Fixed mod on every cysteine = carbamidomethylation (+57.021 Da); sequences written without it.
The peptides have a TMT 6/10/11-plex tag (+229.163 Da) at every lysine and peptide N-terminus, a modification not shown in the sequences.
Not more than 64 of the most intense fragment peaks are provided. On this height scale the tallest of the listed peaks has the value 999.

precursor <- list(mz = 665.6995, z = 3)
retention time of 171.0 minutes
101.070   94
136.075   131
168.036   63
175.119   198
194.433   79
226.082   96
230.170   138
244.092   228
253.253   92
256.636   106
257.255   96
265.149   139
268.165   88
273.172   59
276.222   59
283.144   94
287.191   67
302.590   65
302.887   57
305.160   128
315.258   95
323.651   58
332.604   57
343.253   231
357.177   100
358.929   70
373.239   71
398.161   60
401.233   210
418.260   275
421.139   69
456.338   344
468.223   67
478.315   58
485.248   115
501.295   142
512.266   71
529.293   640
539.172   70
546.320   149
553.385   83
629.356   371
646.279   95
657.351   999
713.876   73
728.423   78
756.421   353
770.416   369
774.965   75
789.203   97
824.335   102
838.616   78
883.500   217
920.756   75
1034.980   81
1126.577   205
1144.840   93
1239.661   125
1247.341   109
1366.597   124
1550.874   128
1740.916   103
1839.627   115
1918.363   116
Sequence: GNQQVINEIATLYFR (confident)
Modifications: only the fixed ones | Calculated monoisotopic mass: 1994.0788 Da | Intensity explained: 56% | Bonds covered: 10 of 14 | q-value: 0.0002 | Organism: Mytilus galloprovincialis | Observed mass: 1994.077 Da
Explained peaks:
m/z 657.351: b4
m/z 529.293: b3
m/z 629.356: a4
m/z 770.416: y6
m/z 756.421: b5
m/z 244.092: int. NE
m/z 883.500: y7
m/z 401.233: b2
m/z 1126.577: y9
m/z 175.119: y1
m/z 501.295: a3
m/z 230.170: tag ion
m/z 136.075: Y immonium
m/z 305.160: y2-17
m/z 1239.661: y10
m/z 485.248: y3
m/z 357.177: int. INE
m/z 226.082: int. NE-18
m/z 101.070: Q immonium
m/z 728.423: a5
m/z 512.266: b3-17
m/z 373.239: a2
m/z 468.223: y3-17
m/z 287.191: b1

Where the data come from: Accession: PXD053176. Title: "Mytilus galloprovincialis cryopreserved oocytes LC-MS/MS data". Sample from Mytilus galloprovincialis. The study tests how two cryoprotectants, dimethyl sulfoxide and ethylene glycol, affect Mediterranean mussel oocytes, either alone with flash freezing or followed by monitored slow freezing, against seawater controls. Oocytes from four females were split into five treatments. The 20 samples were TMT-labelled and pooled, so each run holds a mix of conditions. Conditions of this sample: material: oocytes; multiplexed conditions: seawater control, DMSO 1.5 M, ethylene glycol 1.5 M, each cryoprotectant with flash freezing or monitored slow freezing; fraction: 7. Protease: trypsin. The measurements were made on LTQ Orbitrap Elite.